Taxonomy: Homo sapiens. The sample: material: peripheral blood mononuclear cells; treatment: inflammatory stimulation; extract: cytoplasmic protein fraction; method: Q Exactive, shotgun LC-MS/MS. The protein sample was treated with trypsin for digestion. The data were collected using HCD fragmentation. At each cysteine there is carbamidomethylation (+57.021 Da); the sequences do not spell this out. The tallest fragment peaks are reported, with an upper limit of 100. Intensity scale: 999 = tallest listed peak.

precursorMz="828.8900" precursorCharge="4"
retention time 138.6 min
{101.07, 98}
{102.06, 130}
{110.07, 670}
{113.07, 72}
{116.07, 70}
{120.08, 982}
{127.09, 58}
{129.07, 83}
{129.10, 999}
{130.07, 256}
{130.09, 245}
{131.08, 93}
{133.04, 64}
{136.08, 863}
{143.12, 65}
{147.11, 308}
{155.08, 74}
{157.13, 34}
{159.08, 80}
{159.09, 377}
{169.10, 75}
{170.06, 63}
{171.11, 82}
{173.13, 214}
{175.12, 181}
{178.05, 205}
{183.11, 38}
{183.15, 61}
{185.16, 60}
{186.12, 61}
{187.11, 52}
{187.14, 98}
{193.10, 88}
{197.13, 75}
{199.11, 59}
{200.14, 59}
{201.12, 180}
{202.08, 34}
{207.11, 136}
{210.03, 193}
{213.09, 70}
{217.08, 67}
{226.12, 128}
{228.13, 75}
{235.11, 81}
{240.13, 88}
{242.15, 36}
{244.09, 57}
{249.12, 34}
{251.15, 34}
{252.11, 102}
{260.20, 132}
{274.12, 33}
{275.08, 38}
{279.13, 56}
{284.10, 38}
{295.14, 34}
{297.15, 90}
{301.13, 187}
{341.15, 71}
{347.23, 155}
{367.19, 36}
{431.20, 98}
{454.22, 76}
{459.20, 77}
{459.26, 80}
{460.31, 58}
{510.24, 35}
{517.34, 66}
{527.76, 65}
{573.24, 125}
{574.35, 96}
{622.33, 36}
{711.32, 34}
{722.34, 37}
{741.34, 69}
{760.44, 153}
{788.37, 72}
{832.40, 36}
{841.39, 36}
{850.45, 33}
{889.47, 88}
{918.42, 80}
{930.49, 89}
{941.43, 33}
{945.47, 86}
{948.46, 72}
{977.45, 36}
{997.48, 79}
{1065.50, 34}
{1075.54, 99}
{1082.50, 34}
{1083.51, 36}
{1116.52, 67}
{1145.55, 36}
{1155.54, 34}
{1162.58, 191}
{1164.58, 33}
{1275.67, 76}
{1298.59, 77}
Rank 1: GTYHNKSFFTDDDKQDHLSWEWNLSIK as its M+1 isotope, probability 0.85; alternatively GTYHNKSFFTDDDKQ[+0.9840]DHLSWEWNLSIK, probability 0.05
The 1 Da shift has two readings: isotope or deamidation.
Mods: none
Elemental formula: C150H211N39O47
Theoretical neutral mass: 3310.5320 Da
Bond coverage: 17 of 26
Source protein: Rho GDP-dissociation inhibitor 2 (ARHGDIB, P52566)
Residues: 170-196
Measured neutral mass: 3311.531 Da (M+1 peak)
Order taken from the database: G1-T2, K6-S7, T10-D11, D12-H17
Peak assignments for the leading candidate: 101.07 -> Q immonium | 102.06 -> E immonium | 110.07 -> H immonium | 120.08 -> F immonium | 129.10 -> y1-H2O+ | 130.09 -> y1-NH3+ | 131.08 -> a2+ | 136.08 -> Y immonium | 147.11 -> y1+ | 159.08 -> b2+ | 159.09 -> W immonium | 173.13 -> LS-CO internal | 183.11 -> LS-H2O internal | 200.14 -> NL-CO internal | 201.12 -> LS internal | 207.11 -> SF-CO internal | 217.08 -> TD internal | 228.13 -> NL internal | 235.11 -> SF internal | 244.09 -> QD internal | 249.12 -> FT internal | 251.15 -> HL internal | 252.11 -> HN internal | 260.20 -> y2+ | 274.12 -> SW internal | 295.14 -> FF internal | 301.13 -> YH internal | 347.23 -> y3+ | 431.20 -> a4+ | 459.20 -> b4+ | 460.31 -> y4+ | 573.24 -> b5+ | 574.35 -> y5+ | 760.44 -> y6+ | 788.37 -> b7+ | 889.47 -> y7+ | 918.42 -> b8-NH3+ | 997.48 -> y24+++ | 1065.50 -> b9-NH3+ | 1075.54 -> y8+ | 1082.50 -> b9+ | 1083.51 -> b9+ 13C | 1145.55 -> y9-NH3+ | 1162.58 -> y9+ | 1275.67 -> y10+ | 1298.59 -> b11+